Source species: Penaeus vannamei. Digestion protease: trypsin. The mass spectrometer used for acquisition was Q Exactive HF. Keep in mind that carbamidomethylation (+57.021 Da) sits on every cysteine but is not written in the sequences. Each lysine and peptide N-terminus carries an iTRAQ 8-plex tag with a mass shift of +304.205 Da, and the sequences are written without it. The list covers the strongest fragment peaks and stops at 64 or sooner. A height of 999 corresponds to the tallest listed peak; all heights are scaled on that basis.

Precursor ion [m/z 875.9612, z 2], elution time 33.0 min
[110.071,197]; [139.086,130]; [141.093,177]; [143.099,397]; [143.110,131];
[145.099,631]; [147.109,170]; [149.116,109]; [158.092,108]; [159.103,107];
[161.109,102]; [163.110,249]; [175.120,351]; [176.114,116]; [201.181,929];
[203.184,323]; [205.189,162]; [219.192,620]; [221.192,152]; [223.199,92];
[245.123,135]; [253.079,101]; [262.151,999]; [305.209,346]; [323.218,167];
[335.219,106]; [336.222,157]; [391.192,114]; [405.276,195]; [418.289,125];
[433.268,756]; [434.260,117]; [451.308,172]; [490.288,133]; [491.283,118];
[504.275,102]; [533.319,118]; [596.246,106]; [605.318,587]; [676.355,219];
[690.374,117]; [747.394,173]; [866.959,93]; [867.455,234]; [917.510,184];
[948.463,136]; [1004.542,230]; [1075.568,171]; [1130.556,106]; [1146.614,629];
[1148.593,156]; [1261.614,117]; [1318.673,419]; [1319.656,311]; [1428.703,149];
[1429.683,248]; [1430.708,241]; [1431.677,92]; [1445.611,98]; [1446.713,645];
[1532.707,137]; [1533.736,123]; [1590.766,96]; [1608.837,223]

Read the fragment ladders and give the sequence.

The precursor's neutral mass is 1749.908 Da, given m/z 875.9612 and charge 2+.

y ions read from the C-terminal end; the starting point is water plus a proton (19.018):
y1 175.120: +156.102 = R
y2 262.151: +87.031 = S
y3 391.192: +129.041 = E
y4 504.275: +113.083 = L/I
y ion 690.374: +186.099 = a gap that may be W, or S + V (this step gives no order)
y ion 917.510: +227.136 = a gap that may be A + R, or L/I + N, or Q + V (this step gives no order)
y ion 1004.542: +87.032 = S
y ion 1075.568: +71.026 = A
y ion 1146.614: +71.046 = A
y ion 1318.673: +172.059 = a gap that may be D + G (this step gives no order)
Whole peptide (MH+) minus the last y ion: 432.24 = Q with the terminal +304.21

The b ions, taken from the N-terminus, build up from a proton (1.007):
b1 433.268: +432.261 = Q with the terminal +304.21
b2 490.288: +57.020 = G
b3 605.318: +115.030 = D
b4 676.355: +71.037 = A
b5 747.394: +71.039 = A
b ion 948.463: +201.069 = a gap that may be N + S (this step gives no order)
b ion 1148.593: +200.130 = a gap that may be L/I + S, or T + V (this step gives no order)

b 948.463 plus y 917.510 differs from the neutral mass plus two protons by 114.05 = a mass that would fit N, or G + G
b 948.463 plus y 690.374 differs from the neutral mass plus two protons by 113.09 = L/I
b 1148.593 plus y 690.374 differs from the neutral mass plus two protons by 87.04 = S
b 1148.593 plus y 504.275 differs from the neutral mass plus two protons by 99.05 = V

These steps get as far as QGDAAS[gap 114.05]LSVLESR, leaving the gaps open. Any L could be I.

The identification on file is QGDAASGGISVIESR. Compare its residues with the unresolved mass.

The gap of 114.05 is GG, calculated 114.043.
Total: 1749.916 Da calculated, 1749.908 Da from the precursor.

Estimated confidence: 99%
Labelled peaks: y1-NH3 (158.09), y1 (175.12), y2-NH3 (245.12), y2 (262.15), intact tag (305.21), y3 (391.19), a1 (405.28), b1 (433.27), b2 (490.29), y4 (504.28), b3 (605.32), b4 (676.36), y6 (690.37), b5 (747.39), parent-H2O(2+) (866.96), parent-NH3(2+) (867.46), y9 (917.51), b8 (948.46), y10 (1004.54), y11 (1075.57), b10-H2O (1130.56), y12 (1146.61), b10 (1148.59), y13 (1261.61), y14 (1318.67)